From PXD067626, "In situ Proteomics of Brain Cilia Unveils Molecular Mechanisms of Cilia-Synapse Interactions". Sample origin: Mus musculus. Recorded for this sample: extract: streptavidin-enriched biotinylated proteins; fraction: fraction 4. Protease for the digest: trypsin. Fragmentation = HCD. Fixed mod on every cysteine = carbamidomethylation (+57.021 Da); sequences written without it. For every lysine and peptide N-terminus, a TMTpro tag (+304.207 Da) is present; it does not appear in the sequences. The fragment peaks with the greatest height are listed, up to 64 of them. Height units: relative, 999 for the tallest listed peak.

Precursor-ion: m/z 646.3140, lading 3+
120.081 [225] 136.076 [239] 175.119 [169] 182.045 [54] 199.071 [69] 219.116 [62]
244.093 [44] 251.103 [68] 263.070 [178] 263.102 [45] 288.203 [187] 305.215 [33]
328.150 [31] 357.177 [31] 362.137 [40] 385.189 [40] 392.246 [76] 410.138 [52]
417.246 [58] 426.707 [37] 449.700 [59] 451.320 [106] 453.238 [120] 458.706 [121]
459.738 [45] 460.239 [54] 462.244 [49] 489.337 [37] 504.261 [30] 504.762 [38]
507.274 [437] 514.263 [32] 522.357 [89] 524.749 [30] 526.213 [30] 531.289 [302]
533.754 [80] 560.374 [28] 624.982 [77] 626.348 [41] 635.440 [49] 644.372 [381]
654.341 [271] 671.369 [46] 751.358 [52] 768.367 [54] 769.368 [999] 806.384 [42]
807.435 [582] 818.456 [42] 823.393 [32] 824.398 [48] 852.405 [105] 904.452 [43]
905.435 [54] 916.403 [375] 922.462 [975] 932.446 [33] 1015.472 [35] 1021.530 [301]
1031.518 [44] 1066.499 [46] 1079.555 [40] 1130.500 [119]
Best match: SDFDM[+15.9949]VDYLNELR [almost certain, 99%]
Mass error: -0.4 ppm; Bond coverage: 12 of 12; From protein: Importin subunit beta-1 (Kpnb1, P70168); Protein positions: 750-762; Protein's organism: Mus musculus; Neutral mass: 1935.920 Da
Assigned peaks:
m/z 120.081: imm. F
m/z 136.076: imm. Y
m/z 175.119: y(1)
m/z 244.093: int(NE)
m/z 263.070: int(DM[+15.9949])
m/z 263.102: int(DF)
m/z 288.203: y(2)
m/z 305.215: whole tag
m/z 357.177: int(LNE)
m/z 362.137: int(DM[+15.9949]V)
m/z 392.246: b(1)
m/z 410.138: int(FDM[+15.9949])
m/z 417.246: y(3)
m/z 507.274: b(2)
m/z 514.263: y(4)-17
m/z 531.289: y(4)
m/z 624.982: prec-64^3+
m/z 626.348: a(3)
m/z 644.372: y(5)
m/z 654.341: b(3)
m/z 751.358: b(4)-18
m/z 769.368: b(4)
m/z 807.435: y(6)
m/z 852.405: b(5)-64
m/z 904.452: y(7)-18
m/z 905.435: y(7)-17
m/z 916.403: b(5)
m/z 922.462: y(7)
m/z 1015.472: b(6)
m/z 1021.530: y(8)
m/z 1066.499: b(7)-64
m/z 1130.500: b(7)